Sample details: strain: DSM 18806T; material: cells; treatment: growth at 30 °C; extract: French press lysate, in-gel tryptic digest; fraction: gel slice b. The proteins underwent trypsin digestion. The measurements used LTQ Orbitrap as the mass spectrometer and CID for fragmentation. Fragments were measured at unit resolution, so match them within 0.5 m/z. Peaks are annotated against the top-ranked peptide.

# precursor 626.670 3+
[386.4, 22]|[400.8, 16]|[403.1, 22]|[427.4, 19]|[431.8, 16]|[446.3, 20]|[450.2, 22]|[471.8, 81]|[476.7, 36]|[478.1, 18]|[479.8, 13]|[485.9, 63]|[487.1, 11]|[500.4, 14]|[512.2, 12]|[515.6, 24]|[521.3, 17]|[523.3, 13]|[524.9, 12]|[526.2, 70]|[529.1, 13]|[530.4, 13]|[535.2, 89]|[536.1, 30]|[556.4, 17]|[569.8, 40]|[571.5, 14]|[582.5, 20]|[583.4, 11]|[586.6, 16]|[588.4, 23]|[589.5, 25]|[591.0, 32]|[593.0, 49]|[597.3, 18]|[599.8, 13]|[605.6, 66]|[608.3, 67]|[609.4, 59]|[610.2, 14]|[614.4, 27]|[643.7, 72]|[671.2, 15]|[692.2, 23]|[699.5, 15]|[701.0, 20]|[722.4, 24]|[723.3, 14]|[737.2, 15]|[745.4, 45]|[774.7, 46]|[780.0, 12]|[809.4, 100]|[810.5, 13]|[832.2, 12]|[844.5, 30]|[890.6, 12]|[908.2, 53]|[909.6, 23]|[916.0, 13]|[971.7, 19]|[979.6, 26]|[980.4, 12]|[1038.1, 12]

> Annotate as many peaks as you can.
450.2: b8++
478.1: y4
485.9: b9++
535.2: b10++
586.6: b5
593.0: y5
643.7: b12++
699.5: b6
701.0: b13++
722.4: y6
723.3: y6 isotope
774.7: b14++
809.4: y7
810.5: y7 isotope
908.2: y8
979.6: y9

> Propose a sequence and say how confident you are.
1. FRGKPLSIAVSEDM(ox)VGR 99%